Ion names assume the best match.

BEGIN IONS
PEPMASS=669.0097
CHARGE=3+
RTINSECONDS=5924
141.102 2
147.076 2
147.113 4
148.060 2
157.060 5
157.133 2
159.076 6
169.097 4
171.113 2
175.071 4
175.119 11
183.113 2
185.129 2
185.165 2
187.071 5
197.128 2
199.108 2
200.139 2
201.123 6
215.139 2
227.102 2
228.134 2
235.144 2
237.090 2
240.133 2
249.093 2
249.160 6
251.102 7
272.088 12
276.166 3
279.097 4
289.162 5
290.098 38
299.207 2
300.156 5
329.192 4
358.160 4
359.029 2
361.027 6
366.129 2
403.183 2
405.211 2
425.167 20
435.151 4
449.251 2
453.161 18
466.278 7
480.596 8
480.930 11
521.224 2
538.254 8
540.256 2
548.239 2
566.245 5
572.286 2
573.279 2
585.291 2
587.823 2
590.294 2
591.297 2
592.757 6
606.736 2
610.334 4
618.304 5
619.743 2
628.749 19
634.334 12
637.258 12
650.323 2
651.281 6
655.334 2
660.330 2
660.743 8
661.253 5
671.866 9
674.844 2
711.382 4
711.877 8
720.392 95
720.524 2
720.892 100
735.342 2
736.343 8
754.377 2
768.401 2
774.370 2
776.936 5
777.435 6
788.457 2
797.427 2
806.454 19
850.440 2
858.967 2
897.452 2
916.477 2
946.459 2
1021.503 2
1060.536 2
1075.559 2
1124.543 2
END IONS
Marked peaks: [(175.119, "y1"), (466.278, "y4"), (610.334, "y6"), (806.454, "y8"), (587.823, "y11²⁺"), (671.866, "y13²⁺"), (720.392, "y14²⁺"), (776.936, "y15²⁺"), (175.071, "b2"), (290.098, "b3"), (453.161, "b4"), (566.245, "b5"), (449.251, "y4-NH3"), (711.382, "y14-H2O²⁺"), (711.877, "y14-NH3²⁺"), (157.060, "b2-H2O"), (272.088, "b3-H2O"), (435.151, "b4-H2O"), (548.239, "b5-H2O"), (147.076, "a2"), (425.167, "a4"), (538.254, "a5"), (366.129, "internal-SDY"), (634.334, "internal-PPAPRD"), (720.892, "y14²⁺ M+1"), (777.435, "y15²⁺ M+1")]
Peptide candidates:
* SSDYIPPAPRDPVGSPPPR (prob. 99%)
Mass error: +0.4 ppm; Intensity explained: 61%; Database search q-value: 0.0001; Neutral mass: 2004.007 Da; Residues the ladder does not order: P7-A8, P9-D11, P12-V13, G14-S15

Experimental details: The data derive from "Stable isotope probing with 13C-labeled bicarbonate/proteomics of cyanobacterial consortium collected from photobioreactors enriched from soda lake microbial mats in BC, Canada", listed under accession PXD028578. The sample: organism: cyanobacterial consortium (Candidatus Phormidium alkaliphilum with heterotrophic bacteria); material: cell pellet; treatment: 13C-bicarbonate (2% 13C); setting: stirred photobioreactor, 16:8 h light:dark. The digest was prepared with trypsin. Which instrument and fragmentation? Q Exactive and HCD.